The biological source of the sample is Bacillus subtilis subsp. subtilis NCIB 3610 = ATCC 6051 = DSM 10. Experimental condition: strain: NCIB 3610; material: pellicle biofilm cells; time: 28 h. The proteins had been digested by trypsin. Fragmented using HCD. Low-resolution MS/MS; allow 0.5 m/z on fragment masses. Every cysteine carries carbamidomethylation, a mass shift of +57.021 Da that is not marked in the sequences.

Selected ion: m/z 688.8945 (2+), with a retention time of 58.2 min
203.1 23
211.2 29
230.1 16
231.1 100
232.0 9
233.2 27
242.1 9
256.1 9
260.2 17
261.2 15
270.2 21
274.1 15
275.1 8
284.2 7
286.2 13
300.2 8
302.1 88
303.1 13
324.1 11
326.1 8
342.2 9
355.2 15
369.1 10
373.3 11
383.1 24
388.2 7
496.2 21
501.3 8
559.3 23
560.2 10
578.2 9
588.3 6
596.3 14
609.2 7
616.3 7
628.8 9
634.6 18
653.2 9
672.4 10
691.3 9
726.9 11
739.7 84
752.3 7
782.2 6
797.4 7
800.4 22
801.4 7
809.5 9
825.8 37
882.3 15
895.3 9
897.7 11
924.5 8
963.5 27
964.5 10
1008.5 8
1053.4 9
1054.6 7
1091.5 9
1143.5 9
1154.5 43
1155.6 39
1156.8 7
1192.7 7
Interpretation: ALTQYIADLLQK
How sure: high, 90%
Other candidates: none close
Mods: none
Chemical formula: C63H105N15O19
Calculated monoisotopic mass: 1375.7711 Da
Intensity explained: 15%
Bonds covered: 8 of 11
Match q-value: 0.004
Protein: Putative sugar kinase YoaC (yoaC, O34861)
Species: Bacillus subtilis
Precursor neutral mass: 1375.774 Da
Stretches of unproven order: I6-A7, L10-K12
Explained peaks: 286.2 is b3, 388.2 is y3, 501.3 is y4, 559.3 is b5-H2O, 616.3 is y5, 653.2 is y11 2+, 672.4 is b6-H2O, 800.4 is y7, 801.4 is y7 isotope, 963.5 is y8, 964.5 is y8 isotope, 1091.5 is y9, 1192.7 is y10